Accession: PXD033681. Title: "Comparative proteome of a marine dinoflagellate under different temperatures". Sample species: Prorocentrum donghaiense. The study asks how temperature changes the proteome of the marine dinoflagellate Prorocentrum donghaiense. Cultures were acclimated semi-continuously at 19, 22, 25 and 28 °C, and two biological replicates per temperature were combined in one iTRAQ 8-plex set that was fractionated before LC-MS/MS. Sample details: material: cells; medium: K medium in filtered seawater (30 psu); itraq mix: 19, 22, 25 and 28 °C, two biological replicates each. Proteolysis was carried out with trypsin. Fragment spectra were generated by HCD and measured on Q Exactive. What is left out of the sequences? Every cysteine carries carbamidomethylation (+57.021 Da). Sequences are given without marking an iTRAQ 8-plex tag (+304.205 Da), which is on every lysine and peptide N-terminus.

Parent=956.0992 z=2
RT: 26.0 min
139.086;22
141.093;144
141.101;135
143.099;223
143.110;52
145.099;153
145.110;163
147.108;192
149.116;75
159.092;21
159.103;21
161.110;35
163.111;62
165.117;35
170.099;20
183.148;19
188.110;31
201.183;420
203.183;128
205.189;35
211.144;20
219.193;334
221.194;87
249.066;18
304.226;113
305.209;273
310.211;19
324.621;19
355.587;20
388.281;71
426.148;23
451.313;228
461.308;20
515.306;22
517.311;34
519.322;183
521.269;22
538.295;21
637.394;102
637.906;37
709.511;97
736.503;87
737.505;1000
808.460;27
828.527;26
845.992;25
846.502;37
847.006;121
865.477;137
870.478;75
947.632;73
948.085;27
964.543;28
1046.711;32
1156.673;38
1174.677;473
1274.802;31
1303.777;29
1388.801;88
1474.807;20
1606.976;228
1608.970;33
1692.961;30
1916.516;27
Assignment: KPIVGGNWK [confident]
Mods: only the fixed ones
Molecular formula: C68[13C]21H147N22[15N]3O20
Monoisotopic mass: 1910.1870 Da
Explained intensity: 40%
Order taken from the database: P2-I3, G6-N7
Fragment assignments:
y1 +K	451.313
y2 +W	637.394
y4 +GN	808.460
y5 +G	865.477
y6 +V	964.543
y8 +PI	1174.677
b1 +K	737.505
b3 +PI	947.632
b4 +V	1046.711
b7 +GGN	1274.802
b7^2	637.906
a1	709.511
int(PIV)	310.211
int(PIVGGN)	538.295
Imm-W	159.092
tag ion	305.209